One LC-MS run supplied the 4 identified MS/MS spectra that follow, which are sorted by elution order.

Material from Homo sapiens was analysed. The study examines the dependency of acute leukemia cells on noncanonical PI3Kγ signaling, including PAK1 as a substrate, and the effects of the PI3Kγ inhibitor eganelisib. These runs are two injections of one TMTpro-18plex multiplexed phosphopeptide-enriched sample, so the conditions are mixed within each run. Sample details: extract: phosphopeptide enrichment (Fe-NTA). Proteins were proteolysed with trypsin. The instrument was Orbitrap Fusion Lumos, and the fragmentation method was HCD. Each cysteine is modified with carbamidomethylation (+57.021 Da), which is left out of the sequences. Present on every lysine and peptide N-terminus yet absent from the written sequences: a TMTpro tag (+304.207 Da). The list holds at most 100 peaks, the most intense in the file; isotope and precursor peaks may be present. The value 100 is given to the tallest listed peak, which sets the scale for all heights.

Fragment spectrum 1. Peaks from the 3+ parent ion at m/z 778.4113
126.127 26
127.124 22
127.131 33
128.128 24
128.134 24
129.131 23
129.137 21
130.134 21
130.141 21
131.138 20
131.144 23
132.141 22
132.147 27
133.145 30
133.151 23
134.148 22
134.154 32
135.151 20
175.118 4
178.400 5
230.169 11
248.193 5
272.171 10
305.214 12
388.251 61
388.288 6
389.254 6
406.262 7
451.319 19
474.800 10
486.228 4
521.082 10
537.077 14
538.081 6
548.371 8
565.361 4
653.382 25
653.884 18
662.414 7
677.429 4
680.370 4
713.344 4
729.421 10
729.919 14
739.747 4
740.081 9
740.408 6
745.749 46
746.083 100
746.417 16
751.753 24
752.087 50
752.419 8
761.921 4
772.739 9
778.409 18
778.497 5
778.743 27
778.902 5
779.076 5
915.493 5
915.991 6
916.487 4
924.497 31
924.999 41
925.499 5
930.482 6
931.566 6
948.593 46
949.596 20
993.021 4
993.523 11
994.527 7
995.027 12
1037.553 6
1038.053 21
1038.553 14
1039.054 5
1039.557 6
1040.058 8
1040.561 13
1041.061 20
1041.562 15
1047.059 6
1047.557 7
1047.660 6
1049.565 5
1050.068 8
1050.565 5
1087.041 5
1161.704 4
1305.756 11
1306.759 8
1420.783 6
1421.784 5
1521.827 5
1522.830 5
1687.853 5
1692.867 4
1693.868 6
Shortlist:
- TPT(+79.97)QTN(+0.98)GSNVPFKPR, strong
Mass error: +2.0 ppm
Species: Homo sapiens
What each peak is: p-H3PO4^3 13C (746.083) | p-H3PO4^3 (745.749) | y5 (948.593) | reporter ion (127.131) | reporter ion (134.154) | reporter ion (133.145) | p^3 13C (778.743) | reporter ion (132.147) | reporter ion (126.127) | y9^2 (653.382) | reporter ion (128.128) | reporter ion (128.134) | reporter ion (133.151) | reporter ion (131.144) | reporter ion (129.131) | reporter ion (127.124) | reporter ion (134.148) | reporter ion (132.141) | reporter ion (130.141) | reporter ion (130.134) | reporter ion (129.137) | reporter ion (131.138) | reporter ion (135.151) | y5 13C (949.596) | p^3 (778.409) | y9^2 13C (653.884) | p-H3PO4^3 13C2 (746.417) | intact tag (305.214) | y9 (1305.756) | y5^2 (474.800) | y2 (272.171) | p-NH3^3 (772.739) | y9 13C (1306.759) | b1 (406.262) | b6-H3PO4 (930.482) | y5-NH3 (931.566) | y14-H3PO4^2 13C (915.991) | y6 (1047.660) | y10 (1420.783) | y11 (1521.827) | y14-H3PO4^2 (915.493) | y11 13C (1522.830) | p^3 13C2 (779.076) | y10 13C (1421.784) | y7 (1161.704) | y1 (175.118) | y14-H3PO4^2 13C2 (916.487) | internal PFK (677.429)

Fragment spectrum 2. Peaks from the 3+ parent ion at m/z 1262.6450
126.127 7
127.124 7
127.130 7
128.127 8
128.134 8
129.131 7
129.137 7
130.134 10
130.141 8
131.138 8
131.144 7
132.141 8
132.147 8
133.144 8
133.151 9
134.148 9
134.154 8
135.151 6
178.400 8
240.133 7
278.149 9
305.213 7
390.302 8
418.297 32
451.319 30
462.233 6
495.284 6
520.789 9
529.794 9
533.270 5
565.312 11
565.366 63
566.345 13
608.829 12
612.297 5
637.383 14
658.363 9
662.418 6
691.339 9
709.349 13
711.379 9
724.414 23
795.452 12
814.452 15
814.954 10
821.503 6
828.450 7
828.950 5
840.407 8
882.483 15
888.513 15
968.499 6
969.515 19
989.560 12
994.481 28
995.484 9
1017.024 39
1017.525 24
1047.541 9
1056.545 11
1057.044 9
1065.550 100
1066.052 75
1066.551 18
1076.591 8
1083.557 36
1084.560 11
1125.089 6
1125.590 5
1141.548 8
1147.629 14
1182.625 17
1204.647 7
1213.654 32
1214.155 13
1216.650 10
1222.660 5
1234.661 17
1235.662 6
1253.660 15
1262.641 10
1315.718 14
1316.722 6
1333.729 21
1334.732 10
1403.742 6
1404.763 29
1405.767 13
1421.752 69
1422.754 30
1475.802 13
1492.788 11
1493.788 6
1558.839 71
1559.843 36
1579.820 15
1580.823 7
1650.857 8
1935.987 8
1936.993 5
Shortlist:
- IFPPETSASVAAT(+79.97)PPPSTASAPAAVNSSASADK, very strong
Mass error: +2.0 ppm
Species: Homo sapiens
What each peak is: y20^2 (1065.550) | y20^2 13C (1066.052) | b13-H3PO4 (1558.839) | y12 (1421.752) | b2 (565.366) | y19^2 (1017.024) | y8 (1083.557) | b13-H3PO4 13C (1559.843) | b1 (418.297) | y1 (451.319) | y12 13C (1422.754) | b11 (1404.763) | y19^2 13C (1017.525) | y4 (724.414) | b10 (1333.729) | y7 (969.515) | y20^2 13C2 (1066.551) | b9 (1234.661) | y9 (1182.625) | b5 (888.513) | y14 (1579.820) | y6 (882.483) | y10 (1253.660) | b10-H2O (1315.718) | b8 (1147.629) | y3 (637.383) | y2 (566.345) | b12 (1475.802) | b11 13C (1405.767) | y5 (795.452) | b6 (989.560) | y13 (1492.788) | y20-H2O^2 (1056.545) | y8 13C (1084.560) | b10 13C (1334.732) | b9-H2O (1216.650) | p^3 (1262.641) | reporter ion (130.134) | reporter ion (134.148) | y20-H2O^2 13C (1057.044) | reporter ion (133.151) | y12^2 (711.379) | reporter ion (128.134) | reporter ion (128.127) | reporter ion (130.141) | reporter ion (132.147) | reporter ion (132.141) | reporter ion (131.138) | reporter ion (134.154) | b7 (1076.591) | y18 (1935.987) | y15 (1650.857) | reporter ion (133.144) | a1 (390.302) | reporter ion (131.144) | reporter ion (129.131) | y14 13C (1580.823) | reporter ion (129.137) | intact tag (305.213) | reporter ion (127.130) | reporter ion (127.124) | reporter ion (126.127) | internal APA (240.133) | reporter ion (135.151) | b10-H2O 13C (1316.722) | y18^2 (968.499) | b9 13C (1235.662) | b3 (662.418) | y13 13C (1493.788) | y12-H2O (1403.742) | y18 13C (1936.993)

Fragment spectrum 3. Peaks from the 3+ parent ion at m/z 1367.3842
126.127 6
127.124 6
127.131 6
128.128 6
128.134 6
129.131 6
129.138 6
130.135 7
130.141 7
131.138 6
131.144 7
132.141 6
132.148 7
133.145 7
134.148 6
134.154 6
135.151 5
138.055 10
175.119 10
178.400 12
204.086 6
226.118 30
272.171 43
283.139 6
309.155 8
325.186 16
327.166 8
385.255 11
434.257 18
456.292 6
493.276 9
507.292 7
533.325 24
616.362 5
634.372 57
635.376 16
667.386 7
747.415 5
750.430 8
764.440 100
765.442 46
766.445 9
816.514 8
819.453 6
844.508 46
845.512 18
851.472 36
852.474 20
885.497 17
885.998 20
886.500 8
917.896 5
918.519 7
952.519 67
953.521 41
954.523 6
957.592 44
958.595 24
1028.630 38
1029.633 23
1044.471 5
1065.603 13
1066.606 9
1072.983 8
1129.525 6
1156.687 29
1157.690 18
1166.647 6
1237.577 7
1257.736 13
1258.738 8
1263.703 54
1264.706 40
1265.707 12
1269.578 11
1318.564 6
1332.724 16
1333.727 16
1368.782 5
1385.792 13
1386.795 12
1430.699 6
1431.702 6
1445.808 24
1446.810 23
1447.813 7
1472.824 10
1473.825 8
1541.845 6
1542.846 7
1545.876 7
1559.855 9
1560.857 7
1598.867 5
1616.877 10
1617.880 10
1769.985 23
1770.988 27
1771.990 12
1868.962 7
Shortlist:
- EVTPILAQTQSSGPQTSTTPQVLS(+79.97)PTITSPPNALPR isolated at M+1, very strong
Species: Homo sapiens
What each peak is: y7 (764.440) | y9 (952.519) | b3 (634.372) | y12 (1263.703) | y7 13C (765.442) | b5 (844.508) | b6 (957.592) | y2 (272.171) | y9 13C (953.521) | y12 13C (1264.706) | b7 (1028.630) | y8 (851.472) | internal PQ (226.118) | b8 (1156.687) | y17-H3PO4 13C (1770.988) | b2 (533.325) | b6 13C (958.595) | y14-H3PO4 (1445.808) | b7 13C (1029.633) | y14-H3PO4 13C (1446.810) | y17-H3PO4 (1769.985) | y17-H3PO4^2 13C (885.998) | y8 13C (852.474) | b5 13C (845.512) | b1 (434.257) | b8 13C (1157.690) | y17-H3PO4^2 (885.497) | y13-H3PO4 (1332.724) | y13-H3PO4 13C (1333.727) | b3 13C (635.376) | internal PQV (325.186) | b9 (1257.736) | b10 (1385.792) | y10 (1065.603) | b10 13C (1386.795) | y12 13C2 (1265.707) | y17-H3PO4 13C2 (1771.990) | y3 (385.255) | b11 (1472.824) | b13 (1616.877) | y1 (175.119) | b13 13C (1617.880) | internal PPNAL (493.276) | y10 13C (1066.606) | y7 13C2 (766.445) | b12 (1559.855) | b11 13C (1473.825) | b9 13C (1258.738) | y17-H3PO4^2 13C2 (886.500) | internal PQT (327.166) | a5 (816.514) | internal PPN (309.155) | reporter ion (132.148) | y14-H3PO4 13C2 (1447.813) | b12 13C (1560.857) | reporter ion (133.145) | y6 (667.386) | reporter ion (131.144) | reporter ion (130.135) | reporter ion (130.141) | b12-H2O 13C (1542.846) | reporter ion (127.131) | reporter ion (134.148) | reporter ion (132.141) | y13 (1430.699) | reporter ion (131.138) | reporter ion (129.131) | reporter ion (134.154) | reporter ion (128.128) | y4 (456.292) | reporter ion (128.134) | reporter ion (127.124) | y9 13C2 (954.523) | b12-H2O (1541.845) | reporter ion (129.138) | internal GPQ (283.139) | y13 13C (1431.702) | y11 (1166.647) | reporter ion (126.127) | b13-H2O (1598.867) | reporter ion (135.151) | y7-NH3 (747.415) | b3-H2O (616.362)

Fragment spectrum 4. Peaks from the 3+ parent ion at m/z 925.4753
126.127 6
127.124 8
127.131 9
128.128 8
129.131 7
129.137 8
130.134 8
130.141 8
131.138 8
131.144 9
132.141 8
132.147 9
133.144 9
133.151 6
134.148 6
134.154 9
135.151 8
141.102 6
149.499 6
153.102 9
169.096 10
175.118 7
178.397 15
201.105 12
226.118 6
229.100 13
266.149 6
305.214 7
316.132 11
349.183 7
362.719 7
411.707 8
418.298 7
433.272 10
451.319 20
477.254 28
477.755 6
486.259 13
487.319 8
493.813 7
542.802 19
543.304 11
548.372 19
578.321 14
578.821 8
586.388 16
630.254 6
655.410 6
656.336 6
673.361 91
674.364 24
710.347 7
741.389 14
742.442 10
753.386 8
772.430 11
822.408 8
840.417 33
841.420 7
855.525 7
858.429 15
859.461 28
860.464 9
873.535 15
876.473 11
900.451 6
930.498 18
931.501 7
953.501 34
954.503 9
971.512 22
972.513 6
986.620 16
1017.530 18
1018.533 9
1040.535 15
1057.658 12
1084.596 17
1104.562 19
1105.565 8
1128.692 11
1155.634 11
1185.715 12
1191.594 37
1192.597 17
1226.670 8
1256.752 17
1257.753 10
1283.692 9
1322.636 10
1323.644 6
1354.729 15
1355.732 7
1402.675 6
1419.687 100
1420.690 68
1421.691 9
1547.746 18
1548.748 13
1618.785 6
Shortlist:
- LS(+79.97)VSSLLAAGAPMSSSASVPNLSSR isolated at M+1, very strong
Species: Homo sapiens
What each peak is: y14 (1419.687) | y6 (673.361) | y14 13C (1420.690) | y12 (1191.594) | b6-H2O (953.501) | b5-H2O (840.417) | y8 (859.461) | y6 13C (674.364) | b6 (971.512) | y11 (1104.562) | y10 (1017.530) | y16 (1547.746) | y9 (930.498) | b11-H3PO4 (1256.752) | b7 (1084.596) | y12 13C (1192.597) | b3-H3PO4 (586.388) | b7-H3PO4 (986.620) | b6-H3PO4 (873.535) | b5 (858.429) | b11 (1354.729) | y16 13C (1548.748) | internal PM (229.100) | b8-H3PO4 (1057.658) | internal PM-CO (201.105) | b10-H3PO4 (1185.715) | internal PMS (316.132) | y7 (772.430) | b8 (1155.634) | b9-H3PO4 (1128.692) | internal AP (169.096) | y13 (1322.636) | b11-H3PO4 13C (1257.753) | reporter ion (133.144) | reporter ion (131.144) | y8 13C (860.464) | b6-H2O 13C (954.503) | b10 (1283.692) | reporter ion (134.154) | reporter ion (132.147) | reporter ion (127.131) | y10 13C (1018.533) | y14 13C2 (1421.691) | y11 13C (1105.565) | reporter ion (128.128) | reporter ion (132.141) | reporter ion (131.138) | b9 (1226.670) | reporter ion (127.124) | reporter ion (129.137) | b2-H3PO4 (487.319) | reporter ion (130.134) | reporter ion (130.141) | b4-H2O (753.386) | reporter ion (135.151) | reporter ion (129.131) | intact tag (305.214) | b11 13C (1355.732) | y9 13C (931.501) | b1 (418.298) | b5-H2O 13C (841.420) | y3 (349.183) | y1 (175.118) | y14^2 (710.347) | reporter ion (126.127) | reporter ion (133.151) | y6-NH3 (656.336) | b6 13C (972.513) | reporter ion (134.148) | internal GAP (226.118) | y13 13C (1323.644) | y17 (1618.785) | internal AP-CO (141.102)